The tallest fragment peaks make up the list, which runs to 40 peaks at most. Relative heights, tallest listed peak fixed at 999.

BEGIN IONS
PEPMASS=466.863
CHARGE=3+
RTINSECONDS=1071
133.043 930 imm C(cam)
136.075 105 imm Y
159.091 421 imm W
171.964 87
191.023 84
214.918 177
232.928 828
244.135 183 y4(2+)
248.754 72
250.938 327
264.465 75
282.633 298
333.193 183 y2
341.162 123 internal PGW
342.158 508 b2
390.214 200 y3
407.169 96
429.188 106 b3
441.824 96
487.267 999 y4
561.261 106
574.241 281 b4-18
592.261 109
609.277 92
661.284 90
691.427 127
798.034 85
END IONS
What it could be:
- [+57.0215]-FHSYC[+57.0215]C[+57.0215]PGWK, probability 50%
- FH[+57.0215]SYC[+57.0215]C[+57.0215]PGWK, probability 20%

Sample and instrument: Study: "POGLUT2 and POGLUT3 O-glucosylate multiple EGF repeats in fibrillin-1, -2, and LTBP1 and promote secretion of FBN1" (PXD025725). The sample was obtained from Homo sapiens. Experimental condition: strain: HEK293T; material: recombinant protein purified from conditioned medium; genotype: wild type; protein: FBN2 N-terminal fragment. The proteins had been digested by trypsin. The mass spectrometer used was Q Exactive, with HCD as the fragmentation method.